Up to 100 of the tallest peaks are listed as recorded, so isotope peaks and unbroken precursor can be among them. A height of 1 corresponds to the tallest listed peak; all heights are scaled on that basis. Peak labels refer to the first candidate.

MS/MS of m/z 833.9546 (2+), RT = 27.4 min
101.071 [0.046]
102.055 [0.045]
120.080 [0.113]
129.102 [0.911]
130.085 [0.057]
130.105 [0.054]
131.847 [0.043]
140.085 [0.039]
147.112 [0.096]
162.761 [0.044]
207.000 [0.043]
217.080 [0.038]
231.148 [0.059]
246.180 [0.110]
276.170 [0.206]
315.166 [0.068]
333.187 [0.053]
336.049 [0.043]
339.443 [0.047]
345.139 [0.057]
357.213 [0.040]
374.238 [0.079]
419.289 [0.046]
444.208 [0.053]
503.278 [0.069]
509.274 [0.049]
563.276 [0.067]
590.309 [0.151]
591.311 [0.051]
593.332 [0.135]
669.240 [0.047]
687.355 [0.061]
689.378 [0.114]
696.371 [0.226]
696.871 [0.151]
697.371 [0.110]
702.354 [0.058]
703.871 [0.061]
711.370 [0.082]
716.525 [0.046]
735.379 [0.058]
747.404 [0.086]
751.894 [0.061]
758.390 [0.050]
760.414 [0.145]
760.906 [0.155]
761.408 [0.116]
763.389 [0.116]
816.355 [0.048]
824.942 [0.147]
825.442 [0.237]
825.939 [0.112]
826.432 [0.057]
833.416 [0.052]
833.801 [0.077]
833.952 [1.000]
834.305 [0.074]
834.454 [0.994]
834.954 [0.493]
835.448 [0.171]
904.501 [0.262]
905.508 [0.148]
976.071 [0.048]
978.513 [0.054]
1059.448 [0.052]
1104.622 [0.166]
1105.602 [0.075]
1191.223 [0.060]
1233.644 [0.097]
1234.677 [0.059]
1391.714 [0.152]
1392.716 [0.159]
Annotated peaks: 147.11: y1+ +K, 246.18: y2+ +V, 374.24: y3+ +Q, 503.28: y4+ +E, 590.31: y5+ +S, 689.38: y6+ +V, 904.50: y8+ +SK, 1104.62: y10+ +SI, 1233.64: y11+ +E, 1391.71: y13+ +GT, 696.37: y13++, 760.41: y14++ +K, 276.17: b2+ +FK, 333.19: b3+ +G, 563.28: b5+ +TE, 763.39: b7+ +SI, 978.51: b9+ +SK, 711.37: b13++, 760.91: b14++ +V, 129.10: y1-H2O+, 130.09: y1-NH3+, 357.21: y3-NH3+, 687.36: y13-H2O++, 702.35: b13-H2O++, 751.89: b14-H2O++, 824.94: p-H2O++, 825.44: p-NH3++, 833.95: p++, 217.08: int(ES), 345.14: int(SEQ), 444.21: int(VSEQ), 101.07: immonium Q, 102.06: immonium E, 120.08: immonium F, 130.11: y1-H2O+ M+1, 591.31: y5+ M+1, 696.87: y13++ M+1, 697.37: y13++ M+2, 761.41: b14++ M+1, 825.94: p-NH3++ M+1, 834.45: p++ M+1, 834.95: p++ M+2, 835.45: p++ M+3, 905.51: y8+ M+1, 1392.72: y13+ M+1
First choice: FKGTESISKVSEQVK, probability 99%
Molecular formula: C73H123N19O25 | Calculated monoisotopic mass: 1665.8938 Da | Precursor mass error: +0.5 ppm | Share of listed intensity explained: 83% | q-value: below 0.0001 | Taxon: Homo sapiens

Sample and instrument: Sample species: Homo sapiens. Protein cleavage by trypsin. Fragmentation was carried out by HCD, with Orbitrap Exploris 240 as the instrument.